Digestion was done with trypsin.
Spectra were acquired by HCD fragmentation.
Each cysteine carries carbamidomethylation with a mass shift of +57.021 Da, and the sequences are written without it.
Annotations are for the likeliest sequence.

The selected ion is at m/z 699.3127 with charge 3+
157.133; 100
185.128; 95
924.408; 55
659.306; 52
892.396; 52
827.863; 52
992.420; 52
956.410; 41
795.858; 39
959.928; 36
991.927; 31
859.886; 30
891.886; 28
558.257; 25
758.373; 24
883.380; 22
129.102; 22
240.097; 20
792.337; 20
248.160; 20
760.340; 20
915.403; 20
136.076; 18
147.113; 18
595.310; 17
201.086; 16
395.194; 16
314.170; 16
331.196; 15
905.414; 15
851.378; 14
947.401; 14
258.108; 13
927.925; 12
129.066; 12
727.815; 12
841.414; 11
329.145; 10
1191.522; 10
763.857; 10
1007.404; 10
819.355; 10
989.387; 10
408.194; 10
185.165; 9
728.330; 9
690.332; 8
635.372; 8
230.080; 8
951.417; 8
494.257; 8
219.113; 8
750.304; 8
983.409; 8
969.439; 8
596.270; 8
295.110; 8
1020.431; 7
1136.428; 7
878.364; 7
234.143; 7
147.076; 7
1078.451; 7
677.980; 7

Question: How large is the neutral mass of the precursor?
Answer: Result 2094.916 Da; calc: (m/z − 1.00728) × 3.

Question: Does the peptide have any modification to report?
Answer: Yes, it has oxidation on M11 and oxidation on M15.

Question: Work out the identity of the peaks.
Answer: {"y_1 +K": 147.113, "y_2 +T": 248.160, "y_3 +M(ox)": 395.194, "y_4 +Y": 558.257, "y_5 +T": 659.306, "y_6 +V": 758.373, "y_7 +M(ox)": 905.414, "y_8 +D": 1020.431, "y_11^2 +RYD": 727.815, "y_12^2 +E": 792.337, "y_13^2 +A": 827.863, "y_14^2 +Q": 891.886, "y_15^2 +E": 956.410, "y_16^2 +A": 991.927, "b_2 +LA": 185.128, "b_3 +E": 314.170, "b_10": 1191.522, "b_10^2": 596.270, "b_14^2": 851.378, "y_1-H2O": 129.102, "y_3-CH4SO": 331.196, "y_4-CH4SO": 494.257, "y_5-CH4SO": 595.310, "y_7-CH4SO": 841.414, "y_12-CH4SO^2": 760.340, "y_13-CH4SO^2": 795.858, "y_13-NH3^2": 819.355, "y_14-CH4SO^2": 859.886, "y_14-NH3^2": 883.380, "y_15-CH4SO^2": 924.408, "y_15-H2O^2": 947.401, "y_16-CH4SO^2": 959.928, "y_16-NH3^2": 983.409, "a_2": 157.133, "parent-CH4SO^3": 677.980, "internal AE": 201.086, "internal EQ-H2O": 240.097, "internal EQ": 258.108, "internal AEQ": 329.145, "Y immonium": 136.076, "y_14^2 M+1": 892.396, "y_16^2 M+1": 992.420}

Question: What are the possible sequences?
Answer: LAEQAERYDDM(ox)VTYM(ox)TK
ID confidence: 0.99

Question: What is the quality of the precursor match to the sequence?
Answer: The m/z should be 699.3152 in theory, so the error is -3.6 ppm.